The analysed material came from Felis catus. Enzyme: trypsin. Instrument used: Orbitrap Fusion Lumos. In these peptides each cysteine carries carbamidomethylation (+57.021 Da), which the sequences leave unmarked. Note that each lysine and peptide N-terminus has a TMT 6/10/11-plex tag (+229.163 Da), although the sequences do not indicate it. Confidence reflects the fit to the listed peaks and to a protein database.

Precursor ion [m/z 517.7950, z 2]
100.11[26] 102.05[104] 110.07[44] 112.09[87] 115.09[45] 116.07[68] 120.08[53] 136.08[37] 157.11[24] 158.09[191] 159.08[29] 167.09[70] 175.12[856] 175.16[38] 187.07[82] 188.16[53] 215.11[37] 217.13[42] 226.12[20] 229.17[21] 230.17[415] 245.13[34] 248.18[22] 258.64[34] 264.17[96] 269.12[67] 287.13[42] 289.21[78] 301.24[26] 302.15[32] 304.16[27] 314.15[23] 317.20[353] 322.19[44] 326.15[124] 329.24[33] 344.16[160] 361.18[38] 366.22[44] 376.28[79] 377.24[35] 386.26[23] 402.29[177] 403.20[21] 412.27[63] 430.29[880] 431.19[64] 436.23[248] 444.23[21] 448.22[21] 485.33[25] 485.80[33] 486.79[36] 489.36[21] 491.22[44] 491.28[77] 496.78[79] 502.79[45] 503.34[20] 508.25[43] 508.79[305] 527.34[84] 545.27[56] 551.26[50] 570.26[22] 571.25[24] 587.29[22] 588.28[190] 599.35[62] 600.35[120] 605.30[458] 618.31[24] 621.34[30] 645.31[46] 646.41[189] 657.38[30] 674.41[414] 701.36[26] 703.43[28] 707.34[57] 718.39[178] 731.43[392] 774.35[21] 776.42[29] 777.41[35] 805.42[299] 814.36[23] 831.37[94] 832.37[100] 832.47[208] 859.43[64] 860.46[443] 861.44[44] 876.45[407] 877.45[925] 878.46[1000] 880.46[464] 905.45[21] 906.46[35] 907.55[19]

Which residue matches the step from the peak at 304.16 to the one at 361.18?
That is a gap of 57.02, so it matches glycine (G) (residue mass 57.02).

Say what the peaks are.
mz,ion
175.12,y1
304.16,y2
361.18,y3
508.25,y4
605.30,y5
718.39,y6
317.20,b1
430.29,b2
527.34,b3
674.41,b4
731.43,b5
860.46,b6
157.11,y1-H2O
158.09,y1-NH3
287.13,y2-NH3
344.16,y3-NH3
491.22,y4-NH3
587.29,y5-H2O
588.28,y5-NH3
701.36,y6-NH3
412.27,b2-H2O
289.21,a1
402.29,a2
646.41,a4
703.43,a5
832.47,a6
508.79,precursor-H2O^2
159.08,internal-GE-CO
187.07,internal-GE
217.13,internal-PF-CO
245.13,internal-PF
302.15,internal-PFG
431.19,internal-PFGE
102.05,imm. E
112.09,imm. R-NH3
120.08,imm. F
230.17,tag ion

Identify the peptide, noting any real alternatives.
SLPFGER
Conf.: 99%

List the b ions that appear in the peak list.
b1, b2, b3, b4, b5 and b6.

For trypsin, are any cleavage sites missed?
Missed cleavages: none.

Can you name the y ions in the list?
y1, y2, y3, y4, y5 and y6.

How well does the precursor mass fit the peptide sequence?
Calculated m/z: 517.7952; error: -0.5 ppm.